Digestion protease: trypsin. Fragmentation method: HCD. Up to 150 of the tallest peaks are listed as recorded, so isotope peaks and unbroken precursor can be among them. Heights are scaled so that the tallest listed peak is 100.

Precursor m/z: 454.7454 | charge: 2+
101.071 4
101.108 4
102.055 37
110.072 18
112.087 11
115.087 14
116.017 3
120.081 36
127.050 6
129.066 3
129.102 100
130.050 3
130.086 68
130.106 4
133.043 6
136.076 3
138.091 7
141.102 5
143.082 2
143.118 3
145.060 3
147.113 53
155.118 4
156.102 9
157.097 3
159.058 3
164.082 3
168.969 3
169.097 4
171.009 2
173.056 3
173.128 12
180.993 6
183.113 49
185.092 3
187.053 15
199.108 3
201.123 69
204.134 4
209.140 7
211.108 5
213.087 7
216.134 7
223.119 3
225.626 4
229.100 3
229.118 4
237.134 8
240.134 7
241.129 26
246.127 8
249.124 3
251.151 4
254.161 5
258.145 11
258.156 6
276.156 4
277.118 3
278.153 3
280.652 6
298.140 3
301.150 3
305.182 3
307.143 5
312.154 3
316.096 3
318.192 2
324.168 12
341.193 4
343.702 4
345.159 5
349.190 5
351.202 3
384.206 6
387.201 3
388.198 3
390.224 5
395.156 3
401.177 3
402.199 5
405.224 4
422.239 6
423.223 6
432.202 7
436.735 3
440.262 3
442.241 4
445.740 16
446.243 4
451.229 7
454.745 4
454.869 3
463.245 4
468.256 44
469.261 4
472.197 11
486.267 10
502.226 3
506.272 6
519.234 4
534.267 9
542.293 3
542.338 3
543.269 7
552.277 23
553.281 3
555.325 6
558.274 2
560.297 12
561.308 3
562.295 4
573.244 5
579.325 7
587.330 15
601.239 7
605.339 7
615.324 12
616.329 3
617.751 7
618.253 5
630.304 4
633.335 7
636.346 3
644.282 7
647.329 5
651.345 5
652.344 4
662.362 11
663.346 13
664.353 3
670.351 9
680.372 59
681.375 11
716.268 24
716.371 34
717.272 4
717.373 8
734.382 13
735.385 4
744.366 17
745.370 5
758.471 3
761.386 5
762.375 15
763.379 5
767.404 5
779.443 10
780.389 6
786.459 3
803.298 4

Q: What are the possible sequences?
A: EVTRFEK
How sure: 99%

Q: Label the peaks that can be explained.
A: 101.108 = immonium K; 102.055 = a1; 112.087 = immonium R-NH3; 120.081 = immonium F; 129.102 = y1-H2O; 130.086 = y1-NH3; 130.106 = y1-H2O 13C; 147.113 = y1; 201.123 = a2; 211.108 = b2-H2O; 229.118 = b2; 249.124 = FE-CO internal; 258.145 = y2-H2O; 258.156 = TR internal; 276.156 = y2; 277.118 = FE internal; 312.154 = b3-H2O; 390.224 = y6++; 405.224 = TRF internal; 423.223 = y3; 445.740 = precursor-H2O++; 446.243 = precursor-H2O++ 13C; 454.745 = precursor++; 468.256 = b4-H2O; 469.261 = b4-H2O 13C; 486.267 = b4; 534.267 = TRFE internal; 561.308 = y4-H2O; 562.295 = y4-NH3; 579.325 = y4; 605.339 = a5; 615.324 = b5-H2O; 616.329 = b5-H2O 13C; 633.335 = b5; 662.362 = y5-H2O; 663.346 = y5-NH3; 664.353 = y5-NH3 13C; 680.372 = y5; 681.375 = y5 13C; 734.382 = a6; 735.385 = a6 13C; 744.366 = b6-H2O; 745.370 = b6-H2O 13C; 762.375 = b6; 763.379 = b6 13C; 779.443 = y6
Probable second peptide in the scan: AAPDITGHK (2+), giving 143.082 = b2; 240.134 = b3; 341.193 = y3; 442.241 = y4; 555.325 = y5; 670.351 = y6; 767.404 = y7